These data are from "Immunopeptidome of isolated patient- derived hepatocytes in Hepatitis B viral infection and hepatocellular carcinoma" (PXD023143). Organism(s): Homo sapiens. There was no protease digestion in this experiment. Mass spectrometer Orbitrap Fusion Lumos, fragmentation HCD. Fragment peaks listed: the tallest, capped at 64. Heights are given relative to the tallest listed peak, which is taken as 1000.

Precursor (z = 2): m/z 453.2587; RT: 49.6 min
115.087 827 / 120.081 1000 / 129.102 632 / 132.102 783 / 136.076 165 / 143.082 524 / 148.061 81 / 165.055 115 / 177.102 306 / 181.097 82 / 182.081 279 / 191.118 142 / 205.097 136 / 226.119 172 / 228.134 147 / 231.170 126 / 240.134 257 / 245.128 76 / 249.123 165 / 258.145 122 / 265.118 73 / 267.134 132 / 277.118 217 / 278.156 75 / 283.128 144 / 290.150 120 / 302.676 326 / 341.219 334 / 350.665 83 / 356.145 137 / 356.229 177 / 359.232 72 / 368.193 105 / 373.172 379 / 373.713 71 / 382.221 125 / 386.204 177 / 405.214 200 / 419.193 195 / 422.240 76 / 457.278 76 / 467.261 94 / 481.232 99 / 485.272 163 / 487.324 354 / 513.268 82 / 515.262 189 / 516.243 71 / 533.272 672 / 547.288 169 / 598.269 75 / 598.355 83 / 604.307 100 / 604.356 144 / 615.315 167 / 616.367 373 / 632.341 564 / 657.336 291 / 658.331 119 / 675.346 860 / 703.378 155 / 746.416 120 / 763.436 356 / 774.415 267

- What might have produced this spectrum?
  1. AAFEKQVL (99%)

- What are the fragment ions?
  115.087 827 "a2" / 120.081 1000 "imm. F" / 129.102 632 "?" / 132.102 783 "y1" / 136.076 165 "?" / 143.082 524 "b2" / 148.061 81 "?" / 165.055 115 "?" / 177.102 306 "?" / 181.097 82 "?" / 182.081 279 "?" / 191.118 142 "?" / 205.097 136 "?" / 226.119 172 "?" / 228.134 147 "int. QV" / 231.170 126 "y2" / 240.134 257 "int. EK-18" / 245.128 76 "?" / 249.123 165 "int. FE-28" / 258.145 122 "int. EK" / 265.118 73 "?" / 267.134 132 "?" / 277.118 217 "int. FE" / 278.156 75 "?" / 283.128 144 "?" / 290.150 120 "b3" / 302.676 326 "?" / 341.219 334 "y3-18" / 350.665 83 "?" / 356.145 137 "?" / 356.229 177 "int. KQV" / 359.232 72 "y3" / 368.193 105 "int. EKQ-18" / 373.172 379 "?" / 373.713 71 "?" / 382.221 125 "y6^2+" / 386.204 177 "int. EKQ" / 405.214 200 "int. FEK" / 419.193 195 "b4" / 422.240 76 "?" / 457.278 76 "?" / 467.261 94 "?" / 481.232 99 "?" / 485.272 163 "int. EKQV" / 487.324 354 "y4" / 513.268 82 "?" / 515.262 189 "?" / 516.243 71 "?" / 533.272 672 "int. FEKQ" / 547.288 169 "b5" / 598.269 75 "?" / 598.355 83 "y5-18" / 604.307 100 "?" / 604.356 144 "?" / 615.315 167 "?" / 616.367 373 "y5" / 632.341 564 "?" / 657.336 291 "b6-18" / 658.331 119 "?" / 675.346 860 "b6" / 703.378 155 "?" / 746.416 120 "a7" / 763.436 356 "y6" / 774.415 267 "b7"

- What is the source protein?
  Ribosome-binding protein 1 (RRBP1, Q9P2E9), residues 860 to 867.

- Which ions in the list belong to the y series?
  y1, y2, y3, y4, y5 and y6.

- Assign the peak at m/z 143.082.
  m/z 143.082 is labelled b2, which refers to the first 2 residues (AA), charge 1+.

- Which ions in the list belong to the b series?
  b2, b3, b4, b5, b6 and b7.